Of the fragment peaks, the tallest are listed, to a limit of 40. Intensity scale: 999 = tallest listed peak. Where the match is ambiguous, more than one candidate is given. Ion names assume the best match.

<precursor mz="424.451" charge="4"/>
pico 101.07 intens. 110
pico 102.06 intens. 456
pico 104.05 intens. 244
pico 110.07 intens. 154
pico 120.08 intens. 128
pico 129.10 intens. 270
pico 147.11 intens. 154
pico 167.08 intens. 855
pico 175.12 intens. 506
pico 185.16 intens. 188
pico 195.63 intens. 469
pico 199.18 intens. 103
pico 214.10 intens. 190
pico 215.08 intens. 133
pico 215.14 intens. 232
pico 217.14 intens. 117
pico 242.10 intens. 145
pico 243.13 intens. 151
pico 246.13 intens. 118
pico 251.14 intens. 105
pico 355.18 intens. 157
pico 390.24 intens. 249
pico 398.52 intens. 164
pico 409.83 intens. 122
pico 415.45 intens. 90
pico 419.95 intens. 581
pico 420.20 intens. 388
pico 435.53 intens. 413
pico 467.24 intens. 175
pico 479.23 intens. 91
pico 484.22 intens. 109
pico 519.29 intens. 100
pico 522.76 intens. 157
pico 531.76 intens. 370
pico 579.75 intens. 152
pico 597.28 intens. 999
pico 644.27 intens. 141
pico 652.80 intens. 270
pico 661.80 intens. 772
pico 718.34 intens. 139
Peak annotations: {"y9^2+": 597.28, "y10^2+": 661.80, "p-H2O^4+": 419.95, "y1": 175.12, "y3^2+": 195.63, "E immonium": 102.06, "p-NH3^4+": 420.20, "y8^2+": 531.76, "y10-H2O^2+": 652.80, "y3": 390.24, "M immonium": 104.05, "internal LE-CO": 215.14, "y7^2+": 467.24, "y9^3+": 398.52, "y8-H2O^2+": 522.76, "b3-H2O": 355.18, "b9-H2O^2+": 579.75, "internal LE": 243.13, "b2-H2O": 242.10, "b10-H2O^2+": 644.27, "y11^2+": 718.34, "a1": 101.07, "b4-H2O": 484.22, "y4-H2O^2+": 251.14, "y4": 519.29, "y11^3+": 479.23}
Putative peptide: QMLEMEREEESKR - firm
Mods: none
Calculated monoisotopic mass: 1693.7764 Da
Intensity explained: 71%
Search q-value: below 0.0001

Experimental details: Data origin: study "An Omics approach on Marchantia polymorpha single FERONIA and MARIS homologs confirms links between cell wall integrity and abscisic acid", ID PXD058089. Source organism: Marchantia polymorpha. Sample conditions: run type: fraction series; material: thallus with rhizoids; pooled conditions: Tak-1, Tak-2, Mpfer-1, Mpmri-1; extract: strong cation exchange fractionation; fraction: SCX fraction 8. The digestion used trypsin. For these measurements the instrument was Q Exactive Plus and fragmentation was done by HCD.